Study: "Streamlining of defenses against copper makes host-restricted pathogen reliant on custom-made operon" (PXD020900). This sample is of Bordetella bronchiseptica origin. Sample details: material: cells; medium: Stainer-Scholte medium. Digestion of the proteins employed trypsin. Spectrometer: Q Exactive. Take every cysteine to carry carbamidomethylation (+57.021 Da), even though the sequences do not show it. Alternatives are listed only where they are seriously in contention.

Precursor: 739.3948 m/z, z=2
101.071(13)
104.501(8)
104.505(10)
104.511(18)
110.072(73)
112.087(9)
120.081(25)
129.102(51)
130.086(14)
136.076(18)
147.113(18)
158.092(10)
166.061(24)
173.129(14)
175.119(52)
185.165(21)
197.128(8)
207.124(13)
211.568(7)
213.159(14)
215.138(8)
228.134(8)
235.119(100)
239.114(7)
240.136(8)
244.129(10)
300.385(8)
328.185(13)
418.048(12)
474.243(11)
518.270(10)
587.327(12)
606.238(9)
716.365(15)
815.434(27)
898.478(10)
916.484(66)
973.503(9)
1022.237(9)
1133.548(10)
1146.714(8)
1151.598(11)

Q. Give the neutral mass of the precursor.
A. Result 1476.775 Da; calc: (m/z − 1.00728) × 2.

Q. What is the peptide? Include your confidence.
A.
#1 IVDPHTVEINGQR (0.99)

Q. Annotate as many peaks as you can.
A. internal-PH 235.119, immonium H 110.072, y(8) 916.484, y(1) 175.119, y(7) 815.434, a(2) 185.165, y(6) 716.365, b(2) 213.159, b(3) 328.185, internal-PH-CO 207.124, immonium Q 101.071, y(5) 587.327, y(4) 474.243, y(1)-NH3 158.092, y(10)-NH3 1133.548, y(9)-H2O++ 518.270, y(8)-H2O 898.478, immonium R-NH3 112.087, internal-IN 228.134, internal-HT 239.114

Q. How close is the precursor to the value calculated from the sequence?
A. Theoretical m/z 739.3915; mass error +4.4 ppm.